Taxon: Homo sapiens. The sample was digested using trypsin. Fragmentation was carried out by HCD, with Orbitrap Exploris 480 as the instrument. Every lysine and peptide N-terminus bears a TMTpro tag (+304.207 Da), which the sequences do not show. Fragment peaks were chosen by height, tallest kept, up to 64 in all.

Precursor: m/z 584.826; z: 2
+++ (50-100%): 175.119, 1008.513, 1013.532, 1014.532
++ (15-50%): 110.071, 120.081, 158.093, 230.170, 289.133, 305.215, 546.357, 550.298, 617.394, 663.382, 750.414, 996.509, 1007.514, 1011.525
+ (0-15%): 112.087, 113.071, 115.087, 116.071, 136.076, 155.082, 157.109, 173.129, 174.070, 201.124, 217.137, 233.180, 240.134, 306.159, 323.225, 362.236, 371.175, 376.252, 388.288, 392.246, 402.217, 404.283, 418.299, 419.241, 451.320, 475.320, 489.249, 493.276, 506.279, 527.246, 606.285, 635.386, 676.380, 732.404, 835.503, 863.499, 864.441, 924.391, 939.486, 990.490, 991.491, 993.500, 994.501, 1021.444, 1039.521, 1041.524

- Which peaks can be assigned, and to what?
  112.087 is immonium R-NH3, 157.109 is y1-H2O, 158.093 is y1-NH3, 175.119 is y1, 289.133 is y2-NH3, 305.215 is tag ion, 306.159 is y2, 362.236 is b1, 402.217 is y3-NH3, 419.241 is y3, 489.249 is y4-NH3, 493.276 is b2, 506.279 is y4, 550.298 is b3, 635.386 is a4, 663.382 is b4, 676.380 is y6, 732.404 is b5-H2O, 750.414 is b5, 835.503 is a6, 863.499 is b6

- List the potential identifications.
  - GMGLSLMR (99%)

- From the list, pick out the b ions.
  b1, b2, b3, b4, b5 and b6.

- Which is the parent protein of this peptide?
  Fatty acid synthase (FASN, P49327), residues 505 to 512.

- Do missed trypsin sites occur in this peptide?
  No missed cleavages.